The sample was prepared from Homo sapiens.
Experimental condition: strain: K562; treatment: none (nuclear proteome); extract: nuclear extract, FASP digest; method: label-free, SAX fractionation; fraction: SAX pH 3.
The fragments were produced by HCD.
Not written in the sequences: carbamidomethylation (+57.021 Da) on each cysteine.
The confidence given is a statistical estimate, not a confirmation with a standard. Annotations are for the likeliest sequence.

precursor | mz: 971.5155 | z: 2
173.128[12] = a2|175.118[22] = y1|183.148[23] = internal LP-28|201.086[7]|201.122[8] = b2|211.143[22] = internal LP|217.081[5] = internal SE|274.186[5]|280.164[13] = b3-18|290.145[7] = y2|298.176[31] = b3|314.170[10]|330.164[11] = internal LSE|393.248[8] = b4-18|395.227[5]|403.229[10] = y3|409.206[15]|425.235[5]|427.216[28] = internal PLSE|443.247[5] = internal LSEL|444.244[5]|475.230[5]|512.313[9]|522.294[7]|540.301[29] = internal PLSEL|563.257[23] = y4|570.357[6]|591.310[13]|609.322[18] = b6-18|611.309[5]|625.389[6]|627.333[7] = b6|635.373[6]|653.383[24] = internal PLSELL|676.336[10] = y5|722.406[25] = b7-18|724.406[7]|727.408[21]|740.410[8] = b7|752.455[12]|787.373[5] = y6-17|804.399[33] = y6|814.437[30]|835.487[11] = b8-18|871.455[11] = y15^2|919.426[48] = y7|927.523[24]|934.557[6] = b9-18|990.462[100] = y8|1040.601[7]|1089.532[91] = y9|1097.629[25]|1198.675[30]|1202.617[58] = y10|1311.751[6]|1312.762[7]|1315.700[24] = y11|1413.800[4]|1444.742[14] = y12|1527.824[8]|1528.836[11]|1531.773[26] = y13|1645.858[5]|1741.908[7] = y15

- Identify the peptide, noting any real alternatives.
  SLPLSELLVADQLCLDR [0.99]

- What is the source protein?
  Extended synaptotagmin-1 (ESYT1, Q9BSJ8), residues 877 to 893.

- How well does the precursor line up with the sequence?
  We calculate m/z 971.5193, so the error is -3.9 ppm.

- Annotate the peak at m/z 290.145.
  m/z 290.145 is y2: the last 2 residues (DR), charge 1+.

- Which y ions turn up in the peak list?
  y1, y2, y3, y4, y5, y6, y7, y8, y9, y10, y11, y12, y13 and y15.